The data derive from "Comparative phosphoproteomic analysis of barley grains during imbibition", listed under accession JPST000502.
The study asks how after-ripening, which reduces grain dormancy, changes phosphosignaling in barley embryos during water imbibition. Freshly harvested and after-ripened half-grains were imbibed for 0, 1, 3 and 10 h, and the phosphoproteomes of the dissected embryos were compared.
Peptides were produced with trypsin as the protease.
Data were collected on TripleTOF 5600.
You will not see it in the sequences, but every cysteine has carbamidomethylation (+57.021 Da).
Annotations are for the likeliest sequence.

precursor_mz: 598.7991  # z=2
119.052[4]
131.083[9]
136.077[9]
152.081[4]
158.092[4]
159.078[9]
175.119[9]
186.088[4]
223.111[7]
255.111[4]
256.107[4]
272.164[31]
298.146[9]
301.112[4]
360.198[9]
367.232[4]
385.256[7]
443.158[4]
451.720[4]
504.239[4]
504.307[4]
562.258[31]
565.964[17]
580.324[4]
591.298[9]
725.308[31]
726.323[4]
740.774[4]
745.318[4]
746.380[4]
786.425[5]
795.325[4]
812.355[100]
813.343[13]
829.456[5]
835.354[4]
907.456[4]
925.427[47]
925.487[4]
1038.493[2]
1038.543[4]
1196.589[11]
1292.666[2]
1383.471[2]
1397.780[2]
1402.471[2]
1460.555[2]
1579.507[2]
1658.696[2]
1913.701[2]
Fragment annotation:
175.119,y1+
360.198,y3+
562.258,y5+
725.308,y6+
812.355,y7+
925.427,y8+
159.078,b2+
272.164,b3+
158.092,y1-NH3+
795.325,y7-NH3+
367.232,b4-H2O+
131.083,a2+
1196.589,precursor+
186.088,internal NA
301.112,internal DNA
136.077,immonium Y
Possible peptides:
- SALLSYSDNAR - high
Elemental formula: C50H81N15O19
Calculated mass: 1195.5833 Da
Precursor mass error: +0.3 ppm